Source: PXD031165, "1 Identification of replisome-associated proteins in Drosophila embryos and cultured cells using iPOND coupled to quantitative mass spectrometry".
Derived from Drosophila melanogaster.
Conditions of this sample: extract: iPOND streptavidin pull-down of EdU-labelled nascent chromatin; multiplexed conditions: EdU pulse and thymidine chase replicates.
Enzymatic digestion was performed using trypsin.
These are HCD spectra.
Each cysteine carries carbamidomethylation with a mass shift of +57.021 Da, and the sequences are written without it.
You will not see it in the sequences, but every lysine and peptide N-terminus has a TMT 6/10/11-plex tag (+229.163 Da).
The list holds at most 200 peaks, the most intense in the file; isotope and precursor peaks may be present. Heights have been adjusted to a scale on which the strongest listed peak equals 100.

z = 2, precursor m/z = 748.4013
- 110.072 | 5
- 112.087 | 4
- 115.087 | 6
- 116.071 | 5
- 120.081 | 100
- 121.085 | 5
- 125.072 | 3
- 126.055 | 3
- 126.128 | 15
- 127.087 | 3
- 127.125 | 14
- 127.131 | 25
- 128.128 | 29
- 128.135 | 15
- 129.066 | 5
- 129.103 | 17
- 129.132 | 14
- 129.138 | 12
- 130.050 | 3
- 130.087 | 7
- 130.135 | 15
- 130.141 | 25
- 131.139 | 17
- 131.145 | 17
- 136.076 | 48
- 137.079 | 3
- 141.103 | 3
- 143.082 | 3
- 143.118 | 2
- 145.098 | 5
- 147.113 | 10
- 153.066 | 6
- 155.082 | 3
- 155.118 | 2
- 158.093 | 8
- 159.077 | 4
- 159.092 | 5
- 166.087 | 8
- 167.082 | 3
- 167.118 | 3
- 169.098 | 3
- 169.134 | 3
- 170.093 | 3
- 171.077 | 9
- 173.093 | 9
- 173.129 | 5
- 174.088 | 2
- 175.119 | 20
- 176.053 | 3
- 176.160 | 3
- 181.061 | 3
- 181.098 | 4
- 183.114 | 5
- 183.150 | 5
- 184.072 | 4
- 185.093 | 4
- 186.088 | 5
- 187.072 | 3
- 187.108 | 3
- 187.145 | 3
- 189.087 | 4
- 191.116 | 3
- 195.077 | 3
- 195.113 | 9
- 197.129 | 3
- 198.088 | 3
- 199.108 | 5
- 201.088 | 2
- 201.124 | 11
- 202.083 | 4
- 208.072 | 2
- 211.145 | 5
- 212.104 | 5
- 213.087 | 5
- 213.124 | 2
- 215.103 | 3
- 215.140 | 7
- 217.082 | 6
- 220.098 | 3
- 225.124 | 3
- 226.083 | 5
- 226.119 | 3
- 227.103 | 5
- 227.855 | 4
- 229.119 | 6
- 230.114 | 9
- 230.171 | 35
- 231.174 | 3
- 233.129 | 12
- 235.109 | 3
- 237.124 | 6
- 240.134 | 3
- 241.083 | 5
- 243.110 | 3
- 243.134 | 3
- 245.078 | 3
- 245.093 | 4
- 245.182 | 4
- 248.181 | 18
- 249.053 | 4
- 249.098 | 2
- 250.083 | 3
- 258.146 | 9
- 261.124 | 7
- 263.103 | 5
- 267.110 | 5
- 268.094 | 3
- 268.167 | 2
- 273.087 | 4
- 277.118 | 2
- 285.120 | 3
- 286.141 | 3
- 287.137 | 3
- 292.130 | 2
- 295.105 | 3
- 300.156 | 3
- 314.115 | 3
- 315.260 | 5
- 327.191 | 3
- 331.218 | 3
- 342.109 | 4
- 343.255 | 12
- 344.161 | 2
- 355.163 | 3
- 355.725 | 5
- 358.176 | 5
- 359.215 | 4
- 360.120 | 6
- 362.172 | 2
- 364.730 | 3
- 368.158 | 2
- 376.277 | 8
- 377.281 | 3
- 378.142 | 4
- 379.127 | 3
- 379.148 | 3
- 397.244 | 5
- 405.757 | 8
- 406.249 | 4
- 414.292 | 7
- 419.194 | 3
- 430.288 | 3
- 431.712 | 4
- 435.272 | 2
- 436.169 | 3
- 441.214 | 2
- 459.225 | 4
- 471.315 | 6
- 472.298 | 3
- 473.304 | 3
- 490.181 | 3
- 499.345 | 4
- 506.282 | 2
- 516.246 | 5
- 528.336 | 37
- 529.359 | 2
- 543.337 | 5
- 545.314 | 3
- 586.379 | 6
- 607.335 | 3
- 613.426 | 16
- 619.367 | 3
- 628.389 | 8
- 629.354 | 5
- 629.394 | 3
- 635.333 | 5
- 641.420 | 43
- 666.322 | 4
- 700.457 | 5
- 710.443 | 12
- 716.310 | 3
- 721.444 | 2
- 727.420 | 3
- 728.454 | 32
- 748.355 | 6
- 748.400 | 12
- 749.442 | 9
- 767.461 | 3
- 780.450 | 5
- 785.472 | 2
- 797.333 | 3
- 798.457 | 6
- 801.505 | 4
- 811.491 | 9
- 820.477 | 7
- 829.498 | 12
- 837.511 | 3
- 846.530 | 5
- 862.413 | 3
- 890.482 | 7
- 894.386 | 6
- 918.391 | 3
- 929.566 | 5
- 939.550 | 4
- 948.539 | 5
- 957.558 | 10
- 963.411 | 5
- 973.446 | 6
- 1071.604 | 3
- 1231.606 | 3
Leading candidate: LAGGLSTQNSTAF, probability 99%
PTMs: only the fixed ones
Calculated monoisotopic mass: 1494.7881 Da
Precursor mass error: -0.0 ppm
Explained intensity: 44%
Bond coverage: 11 of 12
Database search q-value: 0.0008
Organism: Drosophila melanogaster
Neutral mass: 1494.788 Da
Order taken from the database: S10-T11
Annotated peaks: 166.09 -> y_1; 237.12 -> y_2; 343.26 -> b_1; 414.29 -> b_2; 471.32 -> b_3; 528.34 -> b_4; 641.42 -> b_5; 728.45 -> b_6; 829.50 -> b_7; 957.56 -> b_8; 1071.60 -> b_9; 710.44 -> b_6-18; 811.49 -> b_7-18; 939.55 -> b_8-18; 315.26 -> a_1; 613.43 -> a_5; 700.46 -> a_6; 801.51 -> a_7; 929.57 -> a_8; 748.40 -> precursor(2+); 186.09 -> internal AGG; 240.13 -> internal GLS-18; 258.15 -> internal GLS; 120.08 -> imm(F); 230.17 -> intact tag; 126.13 -> reporter ion; 127.13 -> reporter ion; 127.13 -> reporter ion; 128.13 -> reporter ion; 128.14 -> reporter ion; 129.13 -> reporter ion; 129.14 -> reporter ion; 130.14 -> reporter ion; 130.14 -> reporter ion; 131.14 -> reporter ion; 131.15 -> reporter ion; 121.09 -> imm(F)+i; 231.17 -> intact tag+i